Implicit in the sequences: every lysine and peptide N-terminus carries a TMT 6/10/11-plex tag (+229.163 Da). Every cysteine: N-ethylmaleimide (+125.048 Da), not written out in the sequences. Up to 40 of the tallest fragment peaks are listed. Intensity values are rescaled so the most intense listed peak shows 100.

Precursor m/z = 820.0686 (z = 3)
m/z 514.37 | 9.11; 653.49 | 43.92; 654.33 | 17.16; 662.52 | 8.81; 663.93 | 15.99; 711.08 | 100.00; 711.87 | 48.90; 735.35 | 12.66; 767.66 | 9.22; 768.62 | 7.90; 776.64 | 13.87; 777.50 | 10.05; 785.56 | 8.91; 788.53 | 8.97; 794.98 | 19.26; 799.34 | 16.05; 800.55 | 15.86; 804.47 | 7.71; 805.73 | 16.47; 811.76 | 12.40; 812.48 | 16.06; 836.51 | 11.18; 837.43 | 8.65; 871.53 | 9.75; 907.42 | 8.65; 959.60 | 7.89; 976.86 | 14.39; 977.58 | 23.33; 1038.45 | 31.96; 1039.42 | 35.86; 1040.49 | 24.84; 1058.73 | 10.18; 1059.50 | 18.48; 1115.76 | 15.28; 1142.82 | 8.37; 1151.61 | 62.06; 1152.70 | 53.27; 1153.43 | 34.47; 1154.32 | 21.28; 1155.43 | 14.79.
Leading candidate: LAEQAERYDDMATCMK [99%]
Modifications: only the fixed ones; Chemical formula: C98[13C]8H170N24[15N]2O34S3; Theoretical neutral mass: 2457.1744 Da; Error: +3.9 ppm; Bonds covered: 9 of 15; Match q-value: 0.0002; From protein: 14-3-3 protein theta (Ywhaq, P68254); Protein's organism: Mus musculus; Stretches of unproven order: A2-E6, Y8-D9, M15-K16
What each peak is:
735.35 y3+
836.51 y4+
907.42 y5+
1038.45 y6+
1153.43 y7+
1058.73 y15++
871.53 b6+
514.37 b7++
653.49 b9++
711.08 b10++
776.64 b11++
811.76 b12++
976.86 b14++
1154.32 y7+ isotope

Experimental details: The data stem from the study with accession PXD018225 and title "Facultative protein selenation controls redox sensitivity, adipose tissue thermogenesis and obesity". The analysed material came from Mus musculus. The study developed a mass spectrometric method to detect selenium incorporated into proteins in place of sulfur, focusing on thermogenic adipose tissue in mice. It examined facultative selenocysteine incorporation at cysteine sites such as UCP1 C253 and the effect of dietary selenium supplementation. Proteins were digested with trypsin. Run on LTQ Orbitrap Velos, fragmented with CID. Fragments were measured at unit resolution, so match them within 0.5 m/z.